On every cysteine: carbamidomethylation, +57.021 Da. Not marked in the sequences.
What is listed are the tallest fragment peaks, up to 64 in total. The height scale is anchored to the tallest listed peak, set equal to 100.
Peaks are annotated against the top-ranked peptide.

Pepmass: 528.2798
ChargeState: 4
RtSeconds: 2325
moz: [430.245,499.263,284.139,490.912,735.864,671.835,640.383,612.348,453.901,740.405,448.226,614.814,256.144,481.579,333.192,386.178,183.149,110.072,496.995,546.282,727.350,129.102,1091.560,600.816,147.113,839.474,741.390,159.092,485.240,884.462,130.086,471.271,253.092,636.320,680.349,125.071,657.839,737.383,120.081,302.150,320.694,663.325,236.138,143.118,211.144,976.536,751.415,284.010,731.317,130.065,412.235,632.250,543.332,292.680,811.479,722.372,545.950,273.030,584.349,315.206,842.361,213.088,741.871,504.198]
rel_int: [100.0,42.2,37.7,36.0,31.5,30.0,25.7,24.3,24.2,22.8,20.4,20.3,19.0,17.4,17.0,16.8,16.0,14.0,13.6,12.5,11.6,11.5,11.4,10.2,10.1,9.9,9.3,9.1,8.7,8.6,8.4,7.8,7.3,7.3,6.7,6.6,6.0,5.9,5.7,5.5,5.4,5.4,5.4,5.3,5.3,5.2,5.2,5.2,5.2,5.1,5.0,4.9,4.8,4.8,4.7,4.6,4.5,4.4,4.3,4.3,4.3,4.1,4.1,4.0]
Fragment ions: {"147.113": "y1 +K", "333.192": "y2 +W", "430.245": "y3 +P", "543.332": "y4 +I", "640.383": "y5 +P", "320.694": "y5²⁺", "636.320": "y10²⁺", "386.178": "b3 +DRN", "499.263": "b4 +L", "612.348": "b5 +L", "740.405": "b6 +Q", "839.474": "b7 +V", "976.536": "b8 +H", "1091.560": "b9 +D", "546.282": "b9²⁺", "614.814": "b10²⁺ +H", "671.835": "b11²⁺ +N", "448.226": "b11³⁺", "735.864": "b12²⁺ +Q", "490.912": "b12³⁺", "129.102": "y1-H2O", "130.086": "y1-NH3", "412.235": "y3-H2O", "751.415": "y6-NH3", "663.325": "b11-NH3²⁺", "727.350": "b12-NH3²⁺", "471.271": "a4", "584.349": "a5", "811.479": "a7", "183.149": "int. PI-CO", "211.144": "int. PI", "253.092": "int. HD", "256.144": "int. PW-CO", "284.139": "int. PW", "504.198": "int. HDHN", "110.072": "imm(H)", "159.092": "imm(W)"}
Peptide call: DRNLLQVHDHNQPIPWK
Assignment confidence: 99%
Chemical formula: C94H144N30O26; Source protein: SREBP regulating gene protein (SPRING1, Q9H741)

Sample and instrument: Sample species: Homo sapiens. Protease used: trypsin. Fragmentation = HCD.